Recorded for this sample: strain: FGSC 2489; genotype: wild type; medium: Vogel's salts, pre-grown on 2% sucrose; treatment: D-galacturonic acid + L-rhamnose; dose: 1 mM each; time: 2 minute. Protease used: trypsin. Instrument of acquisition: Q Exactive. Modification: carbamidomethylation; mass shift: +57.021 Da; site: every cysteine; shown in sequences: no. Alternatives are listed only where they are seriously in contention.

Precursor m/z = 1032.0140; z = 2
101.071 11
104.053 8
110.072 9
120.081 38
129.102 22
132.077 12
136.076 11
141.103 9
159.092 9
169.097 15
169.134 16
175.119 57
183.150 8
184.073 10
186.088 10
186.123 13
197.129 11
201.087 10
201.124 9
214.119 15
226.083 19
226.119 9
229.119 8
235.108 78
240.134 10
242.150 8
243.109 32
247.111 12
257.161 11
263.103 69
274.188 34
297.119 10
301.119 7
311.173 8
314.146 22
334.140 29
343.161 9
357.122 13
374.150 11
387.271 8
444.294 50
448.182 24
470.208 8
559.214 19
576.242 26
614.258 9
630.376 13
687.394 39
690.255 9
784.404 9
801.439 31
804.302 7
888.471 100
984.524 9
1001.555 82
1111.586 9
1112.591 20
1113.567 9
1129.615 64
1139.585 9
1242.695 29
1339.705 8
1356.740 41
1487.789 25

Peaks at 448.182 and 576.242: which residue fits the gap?
The step is 128.060; glutamine (Q) has residue mass 128.059 and matches it.

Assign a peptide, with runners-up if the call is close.
DFANQMNLQLSNGWGIVR, probability 99%

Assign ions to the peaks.
888.47 (y8) | 1001.56 (y9) | 235.11 (a2) | 263.10 (b2) | 1129.62 (y10) | 175.12 (y1) | 444.29 (y4) | 1356.74 (y12) | 687.39 (y6) | 120.08 (imm(F)) | 274.19 (y2) | 243.11 (NQ internal) | 801.44 (y7) | 1242.70 (y11) | 334.14 (b3) | 576.24 (b5) | 1487.79 (y13) | 448.18 (b4) | 314.15 (ANQ internal) | 1112.59 (y10-NH3) | 559.21 (b5-NH3) | 630.38 (y5) | 101.07 (imm(Q)) | 374.15 (NQM internal) | 257.16 (y2-NH3) | 186.09 (AN internal) | 201.12 (LS internal) | 784.40 (y7-NH3) | 690.26 (b6-NH3) | 159.09 (imm(W)) | 984.52 (y9-NH3) | 1339.71 (y12-NH3) | 387.27 (y3) | 242.15 (LQ internal) | 104.05 (imm(M)) | 804.30 (b7-NH3)

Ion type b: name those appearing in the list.
b2, b3, b4 and b5.

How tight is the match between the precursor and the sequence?
The expected m/z is 1032.0100, making the error +3.9 ppm.

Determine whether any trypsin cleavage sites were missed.
None were missed.

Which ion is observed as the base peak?
The peak at m/z 888.471 belongs to y8, i.e. the last 8 residues (SNGWGIVR), charge 1+.